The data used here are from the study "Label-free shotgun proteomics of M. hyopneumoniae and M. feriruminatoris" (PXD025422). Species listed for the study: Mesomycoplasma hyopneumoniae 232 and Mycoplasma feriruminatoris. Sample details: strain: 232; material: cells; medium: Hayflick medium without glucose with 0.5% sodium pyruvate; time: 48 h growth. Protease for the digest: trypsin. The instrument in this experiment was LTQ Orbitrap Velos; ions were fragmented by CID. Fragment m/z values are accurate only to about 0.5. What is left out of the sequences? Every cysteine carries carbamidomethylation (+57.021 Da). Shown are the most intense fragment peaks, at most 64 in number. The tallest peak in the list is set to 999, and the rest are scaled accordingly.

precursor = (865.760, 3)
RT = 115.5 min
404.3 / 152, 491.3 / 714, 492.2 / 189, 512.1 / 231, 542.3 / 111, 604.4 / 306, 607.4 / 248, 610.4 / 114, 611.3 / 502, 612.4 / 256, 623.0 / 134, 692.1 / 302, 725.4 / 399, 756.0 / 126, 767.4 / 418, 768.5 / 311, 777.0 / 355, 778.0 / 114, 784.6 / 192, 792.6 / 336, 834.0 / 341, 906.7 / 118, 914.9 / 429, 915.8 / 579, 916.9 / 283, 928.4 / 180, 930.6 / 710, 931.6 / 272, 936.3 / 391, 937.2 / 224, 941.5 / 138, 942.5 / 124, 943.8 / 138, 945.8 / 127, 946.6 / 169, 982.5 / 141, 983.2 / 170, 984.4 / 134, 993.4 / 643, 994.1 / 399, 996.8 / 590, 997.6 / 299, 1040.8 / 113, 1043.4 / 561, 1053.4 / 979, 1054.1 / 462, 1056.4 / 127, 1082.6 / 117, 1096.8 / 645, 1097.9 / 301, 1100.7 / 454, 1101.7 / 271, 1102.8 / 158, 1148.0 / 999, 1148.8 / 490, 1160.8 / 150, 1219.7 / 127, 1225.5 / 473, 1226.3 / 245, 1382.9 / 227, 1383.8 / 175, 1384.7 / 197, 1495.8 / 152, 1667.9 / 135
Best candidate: DGEPIVNPSQDMVLGLYYLSQEK
Assignment confidence: 0.99
Also possible: -
Modified residues: none; Elemental formula: C115H179N27O39S; Calculated mass: 2594.2574 Da; Share of listed intensity explained: 61%; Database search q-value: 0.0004; Protein's organism: Mesomycoplasma hyopneumoniae
Interpreted peaks:
y3: 404.3
y4: 491.3
y5: 604.4
y6: 767.4
y7: 930.6
y8: 1043.4
y9: 1100.7
y10++: 607.4
y16++: 936.3
y17++: 993.4
y20++: 1148.0
b5: 512.1
b6: 611.3
b7: 725.4
b13++: 692.1
b14: 1495.8
b15++: 777.0
b17++: 914.9
b18++: 996.8
b19++: 1053.4
b20++: 1096.8
b21++: 1160.8
b22++: 1225.5
y9-H2O: 1082.6
y4 iso1: 492.2
b6 iso1: 612.4
y7 iso1: 931.6
y9 iso1: 1101.7